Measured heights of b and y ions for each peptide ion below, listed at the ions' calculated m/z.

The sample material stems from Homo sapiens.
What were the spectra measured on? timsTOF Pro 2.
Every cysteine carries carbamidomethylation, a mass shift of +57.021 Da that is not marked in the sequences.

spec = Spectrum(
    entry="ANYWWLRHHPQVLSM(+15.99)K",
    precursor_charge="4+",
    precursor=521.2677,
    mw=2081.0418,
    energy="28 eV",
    mz_values=np.array([349.151, 381.180, 409.726, 478.255, 494.264, 535.230, 546.785, 593.333, 624.835, 681.377, 721.391, 774.417, 818.444, 867.456]),
    intensity_values=np.array([35, 50, 52, 73, 62, 67, 79, 68, 100, 50, 63, 48, 56, 33]),
    annotation=["b3", "y3", "y7++", "y8++", "y4", "b4", "y9++", "y5", "y10++", "y11++", "y6", "y12++", "y7", "y13++"]
)

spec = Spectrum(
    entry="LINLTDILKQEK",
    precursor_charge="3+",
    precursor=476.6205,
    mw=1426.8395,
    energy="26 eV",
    mz_values=np.array([341.218, 437.256, 487.779, 532.309, 544.322, 601.343, 645.393, 657.885, 758.477, 873.504, 974.552, 1087.636]),
    intensity_values=np.array([69, 100, 84, 66, 93, 53, 66, 64, 48, 59, 46, 21]),
    annotation=["b3", "y7++", "y8++", "y4", "y9++", "y10++", "y5", "y11++", "y6", "y7", "y8", "y9"]
)

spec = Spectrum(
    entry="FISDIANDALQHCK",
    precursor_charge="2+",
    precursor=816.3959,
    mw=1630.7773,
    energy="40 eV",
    mz_values=np.array([261.160, 444.202, 463.219, 572.261, 576.303, 647.340, 685.345, 756.382, 871.409, 876.410, 947.447, 985.452, 1056.489, 1169.573, 1188.589, 1284.600, 1325.648, 1371.632, 1484.716]),
    intensity_values=np.array([80, 54, 100, 82, 73, 82, 14, 100, 38, 57, 60, 43, 79, 34, 58, 58, 38, 60, 45]),
    annotation=["b2", "y3", "b4", "y4", "b5", "b6", "y5", "y6", "y7", "b8", "b9", "y8", "y9", "y10", "b11", "y11", "b12", "y12", "y13"]
)

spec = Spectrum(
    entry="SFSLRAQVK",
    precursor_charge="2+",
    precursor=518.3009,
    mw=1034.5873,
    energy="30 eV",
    mz_values=np.array([322.140, 374.240, 445.277, 591.325, 601.378, 662.362, 714.462, 790.421, 801.494, 889.489, 948.562]),
    intensity_values=np.array([31, 39, 17, 23, 37, 39, 68, 100, 76, 38, 22]),
    annotation=["b3", "y3", "y4", "b5", "y5", "b6", "y6", "b7", "y7", "b8", "y8"]
)

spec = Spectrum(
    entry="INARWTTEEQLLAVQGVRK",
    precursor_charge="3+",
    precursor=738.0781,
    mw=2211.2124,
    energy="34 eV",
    mz_values=np.array([303.214, 379.238, 402.282, 435.780, 459.304, 486.749, 551.270, 587.362, 615.299, 620.872, 641.352, 671.841, 686.431, 728.383, 742.399, 757.468, 763.902, 813.436, 843.447, 870.552, 877.465, 905.976, 955.510, 972.490, 983.636, 1033.561, 1050.071, 1101.532]),
    intensity_values=np.array([29, 81, 68, 86, 46, 71, 89, 63, 48, 43, 70, 67, 62, 65, 54, 100, 61, 52, 7, 76, 43, 58, 89, 43, 51, 63, 54, 88]),
    annotation=["y2", "y7++", "y3", "y8++", "y4", "b8++", "b9++", "y5", "b10++", "y11++", "b5", "b11++", "y6", "b12++", "b6", "y7", "b13++", "b14++", "b7", "y8", "b15++", "b16++", "b17++", "b8", "y9", "b18++", "y18++", "b9"]
)

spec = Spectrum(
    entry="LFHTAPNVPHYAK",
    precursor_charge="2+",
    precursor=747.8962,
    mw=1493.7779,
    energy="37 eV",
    mz_values=np.array([381.213, 398.219, 499.266, 518.272, 570.303, 615.325, 781.399, 828.436, 880.468, 925.489, 996.526, 1097.574, 1114.579, 1234.633, 1277.643, 1348.680]),
    intensity_values=np.array([12, 40, 36, 48, 58, 100, 41, 22, 49, 59, 57, 45, 46, 41, 30, 29]),
    annotation=["y3", "b3", "b4", "y4", "b5", "y5", "b7", "y7", "b8", "y8", "y9", "y10", "b10", "y11", "b11", "b12"]
)

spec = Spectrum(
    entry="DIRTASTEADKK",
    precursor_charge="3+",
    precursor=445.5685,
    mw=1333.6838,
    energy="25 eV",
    mz_values=np.array([275.208, 279.156, 322.672, 385.219, 461.272, 486.267, 553.794, 557.304, 590.314, 644.336, 691.362, 745.384, 778.394, 874.427, 945.464]),
    intensity_values=np.array([100, 92, 84, 68, 70, 38, 89, 85, 80, 72, 76, 40, 37, 27, 93]),
    annotation=["y2", "b5++", "b6++", "b3", "y4", "b4", "y10++", "b5", "y5", "b6", "y6", "b7", "y7", "b8", "b9"]
)

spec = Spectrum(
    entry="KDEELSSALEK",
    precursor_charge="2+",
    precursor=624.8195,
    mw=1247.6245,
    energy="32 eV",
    mz_values=np.array([276.155, 373.172, 389.239, 502.214, 547.309, 615.298, 634.341, 702.330, 747.425, 789.362, 860.400, 876.467, 973.484, 1005.510, 1102.526, 1120.537]),
    intensity_values=np.array([88, 46, 78, 59, 37, 37, 49, 71, 56, 62, 37, 100, 54, 56, 37, 61]),
    annotation=["y2", "b3", "y3", "b4", "y5", "b5", "y6", "b6", "y7", "b7", "b8", "y8", "b9", "y9", "b10", "y10"]
)

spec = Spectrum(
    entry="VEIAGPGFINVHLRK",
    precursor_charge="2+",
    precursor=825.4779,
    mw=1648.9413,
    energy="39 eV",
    mz_values=np.array([229.118, 342.202, 413.239, 416.298, 470.261, 553.357, 624.335, 652.425, 766.468, 879.552, 884.488, 1083.642, 1097.599, 1180.695, 1234.658, 1237.716, 1308.754, 1421.838]),
    intensity_values=np.array([72, 70, 81, 40, 58, 23, 56, 58, 56, 53, 16, 6, 42, 78, 57, 100, 31, 7]),
    annotation=["b2", "b3", "b4", "y3", "b5", "y4", "b7", "y5", "y6", "y7", "b9", "y9", "b11", "y10", "b12", "y11", "y12", "y13"]
)